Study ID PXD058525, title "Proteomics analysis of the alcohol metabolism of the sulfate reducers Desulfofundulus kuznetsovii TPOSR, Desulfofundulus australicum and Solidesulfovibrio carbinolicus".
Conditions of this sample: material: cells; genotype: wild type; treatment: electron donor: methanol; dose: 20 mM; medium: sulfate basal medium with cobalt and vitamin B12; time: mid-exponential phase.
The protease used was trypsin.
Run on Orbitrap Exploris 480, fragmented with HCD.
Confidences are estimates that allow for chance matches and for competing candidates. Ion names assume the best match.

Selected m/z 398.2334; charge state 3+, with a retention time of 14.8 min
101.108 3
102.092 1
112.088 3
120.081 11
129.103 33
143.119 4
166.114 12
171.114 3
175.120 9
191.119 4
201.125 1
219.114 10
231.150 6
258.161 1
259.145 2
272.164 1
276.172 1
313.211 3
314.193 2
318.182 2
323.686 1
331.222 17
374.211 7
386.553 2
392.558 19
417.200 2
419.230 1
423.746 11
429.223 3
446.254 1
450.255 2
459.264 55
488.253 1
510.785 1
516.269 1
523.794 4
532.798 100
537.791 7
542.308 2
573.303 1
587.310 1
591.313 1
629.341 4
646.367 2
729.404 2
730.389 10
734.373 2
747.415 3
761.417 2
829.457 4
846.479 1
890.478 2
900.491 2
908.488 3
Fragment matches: 175.120 y(1) +R, 331.222 y(2) +R, 166.114 y(2)^2, 446.254 y(3) +D, 646.367 y(5) +SI, 323.686 y(5)^2, 747.415 y(6) +T, 374.211 y(6)^2, 846.479 y(7) +V, 423.746 y(7)^2, 459.264 y(8)^2 +A, 532.798 y(9)^2 +F, 276.172 b(2) +KF, 313.211 y(2)-H2O, 314.193 y(2)-NH3, 429.223 y(3)-NH3, 542.308 y(4)-NH3, 629.341 y(5)-NH3, 729.404 y(6)-H2O, 730.389 y(6)-NH3, 829.457 y(7)-NH3, 900.491 y(8)-NH3, 450.255 y(8)-H2O^2, 523.794 y(9)-H2O^2, 258.161 b(2)-H2O, 259.145 b(2)-NH3, 101.108 a(1), 392.558 prec-NH3^3, 143.119 internal AV-CO, 171.114 internal AV, 191.119 internal FA-CO, 201.125 internal VT, 219.114 internal FA, 272.164 internal AVT, 318.182 internal FAV, 417.200 internal TSID, 419.230 internal FAVT, 112.088 R-NH3 immonium, 120.081 F immonium
What it could be: {"KFAVTSIDRR": 0.99}
Molecular formula: C52H89N17O15
Calculated mass: 1191.6724 Da
Intensity explained: 84%
Bonds covered: 8 of 9
From protein: FMN-binding glutamate synthase family protein (C3Y92_08075, A0A4P6HPT4)
Position in protein: 503-512
Residues whose order the peaks leave open: S6-I7